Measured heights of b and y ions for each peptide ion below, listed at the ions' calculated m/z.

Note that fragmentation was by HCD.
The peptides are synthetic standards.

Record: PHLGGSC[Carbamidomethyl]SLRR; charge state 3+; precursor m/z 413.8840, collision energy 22
166.11 20 y2++
175.12 21 y1
235.12 335 b2
331.22 12 y2
348.20 35 b3
418.21 16 y7++
446.72 361 y8++
503.27 999 y9++
533.27 8 b10++
571.80 264 y10++

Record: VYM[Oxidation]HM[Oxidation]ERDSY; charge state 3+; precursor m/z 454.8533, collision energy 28
182.08 45 y1
263.14 34 b2
269.11 14 y2
274.12 10 b4++
408.66 6 y6++
410.17 5 b3
477.19 216 y7++
490.21 3 b7++
540.24 27 y4
547.23 5 b4
547.72 20 b8++
550.71 434 y8++
591.24 99 b9++
632.24 999 y9++
669.28 52 y5
816.32 85 y6
953.38 118 y7
1100.41 5 y8

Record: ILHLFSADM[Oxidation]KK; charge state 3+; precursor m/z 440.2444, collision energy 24
147.11 71 y1
211.63 133 y3++
227.18 125 b2
269.14 22 y4++
275.21 11 y2
304.66 31 y5++
348.17 45 y6++
356.21 18 b6++
364.23 147 b3
421.71 60 y7++
422.24 56 y3
477.32 39 b4
478.25 140 y8++
537.27 103 y4
546.78 999 y9++
603.32 467 y10++
608.31 80 y5
624.39 33 b5
695.34 112 y6
711.42 35 b6
842.41 119 y7
897.48 22 b8
955.49 67 y8

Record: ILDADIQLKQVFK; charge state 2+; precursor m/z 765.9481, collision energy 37
147.11 878 y1
227.18 999 b2
294.18 956 y2
342.20 908 b3
393.25 279 y3
502.32 162 y8++
521.31 631 y4
528.27 504 b5
649.40 958 y5
709.41 177 y12++
762.49 830 y6
769.41 192 b7
890.55 355 y7
1003.63 371 y8
1118.66 312 y9
1189.69 355 y10
1304.72 572 y11

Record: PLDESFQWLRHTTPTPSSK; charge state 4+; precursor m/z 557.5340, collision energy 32
147.11 362 y1
211.14 432 b2
234.14 218 y2
308.67 226 y6++
321.18 116 y3
326.17 204 b3
418.23 999 y4
455.21 131 b4
470.57 45 b11+++
470.92 40 y12+++
519.28 240 y5
542.25 200 b5
556.30 102 y10++
570.29 36 b14+++
612.84 102 y11++
616.33 550 y6
636.82 159 b10++
673.00 59 y17+++
689.31 50 b6
705.35 134 b11++
705.88 289 y12++
717.38 111 y7
769.91 105 y13++
817.37 57 b7
818.43 56 y8
886.96 59 y15++
951.48 66 y16++

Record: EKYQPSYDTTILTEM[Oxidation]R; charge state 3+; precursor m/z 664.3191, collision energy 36
175.12 190 y1
322.15 212 y2
333.17 37 y5++
421.21 128 b3
451.20 206 y3
549.27 247 b4
552.24 786 y4
665.33 999 y5
733.35 38 b6
778.41 272 y6
879.46 106 y7
896.41 46 b7
1011.44 88 b8
1095.54 88 y9
1112.49 31 b9
1213.54 97 b10

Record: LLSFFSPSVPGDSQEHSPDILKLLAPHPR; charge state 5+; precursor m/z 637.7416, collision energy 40
175.12 175 y1
205.12 46 y3++
227.18 425 b2
253.65 112 y4++
272.17 334 y2
289.16 34 y5++
314.21 149 b3
409.23 79 y3
461.28 33 b4
466.30 95 y8++
506.28 999 y4
577.32 746 y5
608.34 65 b5
685.42 67 y12++
690.40 863 y6
695.38 69 b6
728.94 32 y13++
736.39 114 y20+++
797.46 45 y14++
803.49 723 y7
861.99 23 y15++
879.46 27 b8
931.58 268 y8
1044.67 80 y9
1104.08 80 y20++
1369.83 92 y12
1456.86 36 y13

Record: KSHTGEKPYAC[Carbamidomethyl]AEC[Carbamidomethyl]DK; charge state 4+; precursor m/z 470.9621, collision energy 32
147.11 303 y1
177.10 63 b3++
262.14 237 y2
311.63 107 y5++
353.19 189 b3
367.19 201 b10+++
391.64 189 y6++
422.17 581 y3
550.28 313 b10++
551.21 691 y4
578.91 198 b15+++
584.92 228 y15+++
621.27 79 y10++
622.25 999 y5
630.30 101 b11++
640.30 92 b6
665.81 83 b12++
714.30 188 y12++
782.28 656 y6
853.32 210 y7
1113.43 96 y9

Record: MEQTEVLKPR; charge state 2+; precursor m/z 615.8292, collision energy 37
175.12 372 y1
261.09 345 b2
272.17 615 y2
389.15 153 b3
400.27 362 y3
513.35 571 y4
612.42 659 y5
741.46 511 y6
842.51 999 y7
970.57 477 y8
1099.61 179 y9

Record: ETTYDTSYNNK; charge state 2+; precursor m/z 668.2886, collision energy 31
147.11 218 y1
231.10 160 b2
261.16 210 y2
332.15 63 b3
375.20 279 y3
538.26 214 y4
625.29 394 y5
726.34 564 y6
841.37 999 y7
1004.43 437 y8
1105.48 317 y9

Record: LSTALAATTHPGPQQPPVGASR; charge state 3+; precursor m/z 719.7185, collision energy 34
175.12 156 y1
201.12 152 b2
262.15 23 y2
293.67 29 y6++
302.17 69 b3
333.19 18 y3
342.20 134 y7++
373.21 205 b4
390.21 88 y4
486.29 36 b5
518.78 72 y10++
547.29 18 y11++
586.33 136 y6
595.82 578 y12++
664.35 164 y13++
683.38 587 y7
714.87 76 y14++
765.39 132 y15++
800.91 415 y16++
811.44 85 y8
836.43 631 y17++
884.47 48 b18++
892.97 285 y18++
928.49 107 y19++
979.02 82 y20++
1022.53 74 y21++
1036.55 98 y10
1093.57 147 y11
1190.63 999 y12
1327.69 42 y13

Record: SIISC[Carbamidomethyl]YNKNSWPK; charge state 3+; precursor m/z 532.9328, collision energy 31
147.11 282 y1
201.12 361 b2
244.17 490 y2
430.24 32 y3
517.28 27 y4
518.76 59 y8++
598.78 206 y9++
631.32 61 y5
642.30 696 y10++
698.84 999 y11++
755.38 29 y12++
759.41 52 y6
873.46 90 y7
1036.52 55 y8
1196.55 32 y9
1283.58 30 y10

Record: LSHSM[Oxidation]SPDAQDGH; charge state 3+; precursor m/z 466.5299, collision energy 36
156.08 999 y1
213.10 380 y2
328.13 408 y3
338.18 197 b3
425.21 141 b4
456.18 139 y4
527.22 310 y5
642.25 321 y6
739.30 99 y7

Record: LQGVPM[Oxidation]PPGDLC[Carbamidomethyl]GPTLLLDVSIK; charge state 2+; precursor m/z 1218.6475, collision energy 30
147.11 99 y1
242.15 345 b2
260.20 46 y2
299.17 445 b3
347.23 203 y3
398.24 195 b4
446.30 171 y4
561.32 61 y5
642.33 196 b6
674.41 44 y6
787.49 53 y7
897.99 999 y17++
1020.03 135 y19++
1121.57 40 b11
1155.70 57 y11
1428.81 46 y13
1794.97 55 y17